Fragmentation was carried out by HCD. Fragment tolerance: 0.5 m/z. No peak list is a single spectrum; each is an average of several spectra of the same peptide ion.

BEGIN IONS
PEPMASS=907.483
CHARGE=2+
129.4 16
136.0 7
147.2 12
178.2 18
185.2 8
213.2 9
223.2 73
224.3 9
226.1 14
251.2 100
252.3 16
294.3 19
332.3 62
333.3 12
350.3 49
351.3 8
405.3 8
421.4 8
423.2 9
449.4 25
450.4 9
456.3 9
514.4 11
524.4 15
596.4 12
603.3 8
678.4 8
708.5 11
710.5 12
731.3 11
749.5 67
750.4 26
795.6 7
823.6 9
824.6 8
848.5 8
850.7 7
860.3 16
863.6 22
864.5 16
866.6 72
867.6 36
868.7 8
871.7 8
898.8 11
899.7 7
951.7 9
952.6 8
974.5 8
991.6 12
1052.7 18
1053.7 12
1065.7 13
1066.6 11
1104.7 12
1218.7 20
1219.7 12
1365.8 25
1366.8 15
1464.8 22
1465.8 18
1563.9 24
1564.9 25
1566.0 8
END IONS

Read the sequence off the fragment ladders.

The neutral mass of the precursor (m/z 907.483, 2+) is 1812.951 Da.

Here is the y series, read from the C-terminus and starting from water plus a proton (19.018):
y1 147.2: +128.2 = K/Q
y2 294.3: +147.1 = F
y3 423.2: +128.9 = E
y4 524.4: +101.2 = T
y6 749.5: +225.1 = possibly K/Q + P
y7 863.6: +114.1 = N
y8 991.6: +128.0 = K/Q
y9 1104.7: +113.1 = L/I
y10 1218.7: +114.0 = N
y11 1365.8: +147.1 = F
y12 1464.8: +99.0 = V
y13 1563.9: +99.1 = V
The whole peptide (MH+) lies 250.1 above the last y ion, matching possibly C + F, or C + M(+15.99), or H + L/I, or S + Y

b series, N-terminal residue first, counted from a proton (1.007):
b2 251.2: +250.2 = possibly C + F, or C + M(+15.99), or H + L/I, or S + Y
b3 350.3: +99.1 = V
b4 449.4: +99.1 = V
b5 596.4: +147.0 = F
b6 710.5: +114.1 = N
b7 823.6: +113.1 = L/I
b8 951.7: +128.1 = K/Q
b9 1065.7: +114.0 = N

So far the sequence reads <250.2>VVFNL(K/Q)N<225.1>TEF(K/Q), with masses in place of the unread parts. Leu and Ile weigh the same, so both are written L.

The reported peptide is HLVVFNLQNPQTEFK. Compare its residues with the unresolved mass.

Gap 250.2 -> HL (250.143)
Gap 225.1 -> PQ (225.111)
The whole peptide comes to 1812.952 Da, against 1812.951 measured.

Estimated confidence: 99%
Assignments: 251.2 [b(2)] | 223.2 [a(2)] | 749.5 [y(6)] | 332.3 [b(3)-H2O] | 350.3 [b(3)] | 750.4 [y(6) iso1] | 449.4 [b(4)] | 1564.9 [y(13) iso1] | 1365.8 [y(11)] | 1563.9 [y(13)] | 863.6 [y(7)] | 1464.8 [y(12)] | 1218.7 [y(10)] | 294.3 [y(2)] | 1465.8 [y(12) iso1] | 864.5 [y(7) iso1] | 524.4 [y(4)] | 1366.8 [y(11) iso1] | 1065.7 [b(9)] | 710.5 [b(6)] | 596.4 [b(5)] | 991.6 [y(8)] | 147.2 [y(1)] | 1104.7 [y(9)] | 1219.7 [y(10) iso1] | 898.8 [parent-H2O²⁺] | 1066.6 [b(9) iso1] | 823.6 [b(7)] | 450.4 [b(4) iso1] | 423.2 [y(3)] | 951.7 [b(8)] | 405.3 [y(3)-H2O] | 351.3 [b(3) iso1] | 421.4 [a(4)] | 795.6 [a(7)]